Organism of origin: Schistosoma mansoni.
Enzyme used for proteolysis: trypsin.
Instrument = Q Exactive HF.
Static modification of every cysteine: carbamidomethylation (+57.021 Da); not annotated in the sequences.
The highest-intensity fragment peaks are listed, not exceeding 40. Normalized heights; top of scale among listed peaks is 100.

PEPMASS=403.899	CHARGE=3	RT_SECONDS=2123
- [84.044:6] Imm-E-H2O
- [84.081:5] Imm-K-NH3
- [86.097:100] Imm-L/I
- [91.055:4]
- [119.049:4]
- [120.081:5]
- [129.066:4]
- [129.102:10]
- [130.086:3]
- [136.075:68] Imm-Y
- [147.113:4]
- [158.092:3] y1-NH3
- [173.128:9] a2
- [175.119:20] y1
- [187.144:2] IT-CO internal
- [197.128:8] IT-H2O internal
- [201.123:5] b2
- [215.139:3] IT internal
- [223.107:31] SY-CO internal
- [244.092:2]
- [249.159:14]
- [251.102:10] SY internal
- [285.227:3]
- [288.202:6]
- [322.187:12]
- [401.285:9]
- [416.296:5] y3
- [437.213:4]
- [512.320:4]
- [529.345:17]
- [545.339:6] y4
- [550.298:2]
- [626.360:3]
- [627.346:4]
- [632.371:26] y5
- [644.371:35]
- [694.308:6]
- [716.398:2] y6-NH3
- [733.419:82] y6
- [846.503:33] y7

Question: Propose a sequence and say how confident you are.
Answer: ISYITSEIKR (99%)

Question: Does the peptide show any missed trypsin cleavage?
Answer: 1, on the C-terminal side of K9.

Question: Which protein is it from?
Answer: Prefoldin subunit 6 (C4Q4W0), residues 79 to 88.

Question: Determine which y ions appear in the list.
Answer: y1, y3, y4, y5, y6 and y7.